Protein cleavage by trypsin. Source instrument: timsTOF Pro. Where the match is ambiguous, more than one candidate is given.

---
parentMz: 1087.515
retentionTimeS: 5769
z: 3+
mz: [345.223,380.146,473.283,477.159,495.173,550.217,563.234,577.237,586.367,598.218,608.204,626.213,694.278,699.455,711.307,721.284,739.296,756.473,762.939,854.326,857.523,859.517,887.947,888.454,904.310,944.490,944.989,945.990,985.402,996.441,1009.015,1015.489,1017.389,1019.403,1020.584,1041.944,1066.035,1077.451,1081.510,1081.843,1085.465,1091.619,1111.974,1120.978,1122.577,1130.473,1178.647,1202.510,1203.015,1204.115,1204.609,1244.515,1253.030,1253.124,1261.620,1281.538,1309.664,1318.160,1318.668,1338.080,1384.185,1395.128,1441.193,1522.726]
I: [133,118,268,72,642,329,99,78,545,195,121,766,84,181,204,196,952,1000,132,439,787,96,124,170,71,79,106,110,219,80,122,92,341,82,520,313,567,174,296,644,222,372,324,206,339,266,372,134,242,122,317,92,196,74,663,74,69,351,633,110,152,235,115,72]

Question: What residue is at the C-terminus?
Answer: Arginine (R)

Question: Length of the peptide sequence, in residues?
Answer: The peptide is 28 residues long.

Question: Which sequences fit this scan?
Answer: TDYDMIDYLNELHEGC(cam)LSAYTGIIQGLR
Certainty: 99%
Other possibilities: none found

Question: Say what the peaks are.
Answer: 345.223 y3, 380.146 b3, 473.283 y4, 477.159 b4-H2O, 495.173 b4, 586.367 y5, 598.218 a5, 608.204 b5-H2O, 626.213 b5, 699.455 y6, 711.307 a6, 721.284 b6-H2O, 739.296 b6, 756.473 y7, 854.326 b7, 857.523 y8, 887.947 y16 2+, 888.454 y16 2+ isotope, 944.490 y17 2+, 944.989 y17 2+ isotope, 985.402 b16 2+, 1009.015 y18 2+, 1015.489 y26 3+, 1017.389 b8, 1020.584 y9, 1041.944 b17 2+, 1066.035 y19 2+, 1081.510 precursor-H2O 3+, 1081.843 precursor-NH3 3+, 1085.465 b18 2+, 1091.619 y10, 1111.974 b19-H2O 2+, 1120.978 b19 2+, 1122.577 y20 2+, 1130.473 b9, 1178.647 y11, 1202.510 b20 2+, 1203.015 b20 2+ isotope, 1204.115 y21 2+, 1204.609 y21 2+ isotope, 1244.515 b10, 1253.030 b21 2+, 1253.124 y22-NH3 2+, 1261.620 y22 2+, 1281.538 b22 2+, 1309.664 y23-NH3 2+, 1318.160 y23 2+, 1318.668 y23 2+ isotope, 1338.080 b23 2+, 1441.193 y25 2+, 1522.726 y26 2+